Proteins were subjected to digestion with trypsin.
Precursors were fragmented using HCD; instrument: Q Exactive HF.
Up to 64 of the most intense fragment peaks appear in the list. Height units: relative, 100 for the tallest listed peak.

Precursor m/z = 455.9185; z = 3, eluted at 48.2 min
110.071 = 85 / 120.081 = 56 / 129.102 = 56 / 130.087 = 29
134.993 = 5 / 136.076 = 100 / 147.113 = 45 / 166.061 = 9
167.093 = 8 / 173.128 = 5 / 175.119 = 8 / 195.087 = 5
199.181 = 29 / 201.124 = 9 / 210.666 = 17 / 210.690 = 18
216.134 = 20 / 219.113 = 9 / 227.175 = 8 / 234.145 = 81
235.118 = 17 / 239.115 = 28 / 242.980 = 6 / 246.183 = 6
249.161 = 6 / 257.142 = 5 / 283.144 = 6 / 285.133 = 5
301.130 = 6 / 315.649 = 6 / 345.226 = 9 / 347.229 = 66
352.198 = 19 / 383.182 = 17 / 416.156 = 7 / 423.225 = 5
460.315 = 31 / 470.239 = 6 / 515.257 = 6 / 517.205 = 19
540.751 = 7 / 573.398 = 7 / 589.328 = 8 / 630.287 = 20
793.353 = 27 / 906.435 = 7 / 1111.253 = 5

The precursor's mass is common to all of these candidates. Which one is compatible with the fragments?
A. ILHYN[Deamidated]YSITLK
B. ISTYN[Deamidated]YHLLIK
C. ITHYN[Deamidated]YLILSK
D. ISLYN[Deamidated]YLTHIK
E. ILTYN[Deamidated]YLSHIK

The peptide is ITHYN[Deamidated]YLILSK (C).

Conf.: firm
Fragment annotation:
110.071,H immonium
129.102,y1-H2O
130.087,y1-NH3
136.076,Y immonium
147.113,y1
173.128,internal LS-CO
199.181,internal LI-CO
201.124,internal LS
216.134,y2-H2O
227.175,internal LI
234.145,y2
239.115,internal TH
301.130,internal HY
315.649,b5++
347.229,y3
352.198,b3
416.156,internal HYN[Deamidated]
460.315,y4
515.257,b4
517.205,internal THYN[Deamidated]
573.398,y5
630.287,b5
793.353,b6
906.435,b7